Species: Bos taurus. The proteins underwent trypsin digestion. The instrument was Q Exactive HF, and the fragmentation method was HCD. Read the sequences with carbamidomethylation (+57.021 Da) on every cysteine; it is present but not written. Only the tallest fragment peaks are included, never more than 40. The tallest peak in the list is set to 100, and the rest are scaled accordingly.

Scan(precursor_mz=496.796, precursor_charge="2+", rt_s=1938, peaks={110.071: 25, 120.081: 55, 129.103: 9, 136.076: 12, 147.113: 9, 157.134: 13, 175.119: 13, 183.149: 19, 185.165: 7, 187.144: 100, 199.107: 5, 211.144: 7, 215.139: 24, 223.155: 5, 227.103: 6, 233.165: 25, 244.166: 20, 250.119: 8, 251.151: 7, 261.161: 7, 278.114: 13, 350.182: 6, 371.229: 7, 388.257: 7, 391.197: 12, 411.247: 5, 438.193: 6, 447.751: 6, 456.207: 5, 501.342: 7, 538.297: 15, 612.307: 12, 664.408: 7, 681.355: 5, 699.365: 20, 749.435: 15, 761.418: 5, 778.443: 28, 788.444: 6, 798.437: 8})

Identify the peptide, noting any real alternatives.
TINYIQLK
Probability: 90%

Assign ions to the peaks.
a2 (187.144), y6 (778.443), b2 (215.139), INY internal (391.197), immonium Y (136.076), y1 (147.113), y1-H2O (129.103), y4 (501.342), y3 (388.257), y5 (664.408), y3-NH3 (371.229), y6-NH3 (761.418)

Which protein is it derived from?
Twinfilin actin binding protein 2 (TWF2, A0AAA9RYK0), residues 237 to 244.

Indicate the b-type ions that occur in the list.
b2.

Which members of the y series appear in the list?
y1, y3, y4, y5 and y6.

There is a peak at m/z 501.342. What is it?
m/z 501.342 is y4: the last 4 residues (IQLK), charge 1+.